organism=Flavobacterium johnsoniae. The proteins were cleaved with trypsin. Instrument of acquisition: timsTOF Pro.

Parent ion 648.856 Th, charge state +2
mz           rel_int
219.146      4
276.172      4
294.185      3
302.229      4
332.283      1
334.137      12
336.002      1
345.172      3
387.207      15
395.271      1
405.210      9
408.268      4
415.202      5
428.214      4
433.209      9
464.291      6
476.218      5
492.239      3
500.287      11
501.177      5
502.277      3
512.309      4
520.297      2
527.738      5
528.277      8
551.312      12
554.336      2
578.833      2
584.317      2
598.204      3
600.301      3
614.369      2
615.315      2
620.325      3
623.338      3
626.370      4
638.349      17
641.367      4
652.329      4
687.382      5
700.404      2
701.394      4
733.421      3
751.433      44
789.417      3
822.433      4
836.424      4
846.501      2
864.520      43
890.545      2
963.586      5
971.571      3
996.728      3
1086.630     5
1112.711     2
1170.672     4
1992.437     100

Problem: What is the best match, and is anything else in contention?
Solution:
1. EGFVLLSSGLFK (prob. 90%)

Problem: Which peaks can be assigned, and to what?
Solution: 276.172 is y2-H2O; 294.185 is y2; 334.137 is b3; 405.210 is a4; 415.202 is b4-H2O; 433.209 is b4; 464.291 is y4; 528.277 is b5-H2O; 551.312 is y5; 638.349 is y6; 641.367 is b6-H2O; 733.421 is y7-H2O; 751.433 is y7; 846.501 is y8-H2O; 864.520 is y8; 963.586 is y9

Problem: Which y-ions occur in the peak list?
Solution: y2, y4, y5, y6, y7, y8 and y9.

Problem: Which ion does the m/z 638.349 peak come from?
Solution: m/z 638.349: y6, the last 6 residues (SSGLFK), charge 1+.

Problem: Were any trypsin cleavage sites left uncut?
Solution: No missed cleavages.